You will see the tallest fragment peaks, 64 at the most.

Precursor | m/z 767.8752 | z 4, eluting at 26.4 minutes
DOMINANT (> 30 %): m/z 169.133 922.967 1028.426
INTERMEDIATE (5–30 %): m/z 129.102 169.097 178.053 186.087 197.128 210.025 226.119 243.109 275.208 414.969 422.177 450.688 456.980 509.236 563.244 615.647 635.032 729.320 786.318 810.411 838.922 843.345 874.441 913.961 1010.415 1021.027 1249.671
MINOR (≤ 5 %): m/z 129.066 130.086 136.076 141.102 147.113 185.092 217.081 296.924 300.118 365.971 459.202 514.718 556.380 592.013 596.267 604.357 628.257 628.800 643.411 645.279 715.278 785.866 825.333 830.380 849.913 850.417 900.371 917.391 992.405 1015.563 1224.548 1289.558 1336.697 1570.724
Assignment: SPDPSGSSAGGQPVPAGPGESPHGWESPALKK
Assignment confidence: fairly high
Calculated monoisotopic mass: 3067.4635 Da
Error: +2.7 ppm
Matched intensity: 76%
Bond coverage: 18 of 31
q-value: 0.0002
Protein match: Astacin-like metalloendopeptidase (ASTL, Q6HA08)
Protein's organism: Homo sapiens
Neutral mass: 3067.472 Da
Fragment assignments: 147.11: y1; 275.21: y2; 556.38: y5; 643.41: y6; 1015.56: y9; 1249.67: y11; 1336.70: y12; 810.41: y15++; 838.92: y16++; 874.44: y17++; 922.97: y18++; 615.65: y18+++; 1021.03: y20++; 185.09: b2; 300.12: b3; 628.26: b7; 786.32: b9; 843.35: b10; 900.37: b11; 1028.43: b12; 1224.55: b14; 129.10: y1-H2O; 130.09: y1-NH3; 913.96: y18-H2O++; 825.33: b10-H2O; 1010.42: b12-H2O; 129.07: int AG; 141.10: int PA-CO; 169.10: int PA; 169.13: int PV-CO; 186.09: int GQ; 197.13: int PV; 217.08: int ES; 226.12: int QP; 243.11: int GGQ; 509.24: int PAGPGE

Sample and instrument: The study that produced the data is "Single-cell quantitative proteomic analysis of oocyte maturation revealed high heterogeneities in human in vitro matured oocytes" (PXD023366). Species of origin: Homo sapiens. Digestion enzyme: trypsin. Instrument: Q Exactive HF (fragmentation by HCD).